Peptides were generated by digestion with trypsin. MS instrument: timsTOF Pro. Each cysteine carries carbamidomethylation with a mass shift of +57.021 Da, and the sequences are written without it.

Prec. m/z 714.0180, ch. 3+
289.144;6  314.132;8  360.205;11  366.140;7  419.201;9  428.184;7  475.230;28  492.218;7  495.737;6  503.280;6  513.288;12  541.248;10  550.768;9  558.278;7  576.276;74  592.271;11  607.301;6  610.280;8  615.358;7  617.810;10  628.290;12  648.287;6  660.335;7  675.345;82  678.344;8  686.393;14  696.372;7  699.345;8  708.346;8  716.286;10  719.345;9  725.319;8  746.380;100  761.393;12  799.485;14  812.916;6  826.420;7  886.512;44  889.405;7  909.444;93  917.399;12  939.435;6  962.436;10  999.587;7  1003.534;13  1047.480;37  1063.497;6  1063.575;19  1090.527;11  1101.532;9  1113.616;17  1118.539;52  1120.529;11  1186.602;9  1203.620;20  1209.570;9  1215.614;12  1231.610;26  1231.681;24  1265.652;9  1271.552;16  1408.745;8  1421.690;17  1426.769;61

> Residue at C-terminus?
Arginine [R].

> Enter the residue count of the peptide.
Residues: 20.

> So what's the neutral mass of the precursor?
Multiplying (m/z − 1.00728) by 3 gives a neutral mass of 2139.032 Da.

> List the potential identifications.
FRDITQGGDGALYAVTDQGR - near certain, 99%

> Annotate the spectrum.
{"y_3": 360.205, "b_3": 419.201, "y_4": 475.230, "b_9++": 495.737, "b_11-H2O++": 550.768, "y_5": 576.276, "b_12-H2O++": 607.301, "y_6": 675.345, "precursor-NH3+++": 708.346, "y_7": 746.380, "b_6": 761.393, "y_8": 909.444, "b_10": 1047.480, "a_11": 1090.527, "b_11": 1118.539, "a_12": 1203.620, "b_12": 1231.610}
Probable co-eluting peptide: SPENLSLALQQAR/2 at m/z 713.89, with y_5 615.358, y_6 686.393, y_7 799.485, y_8 886.512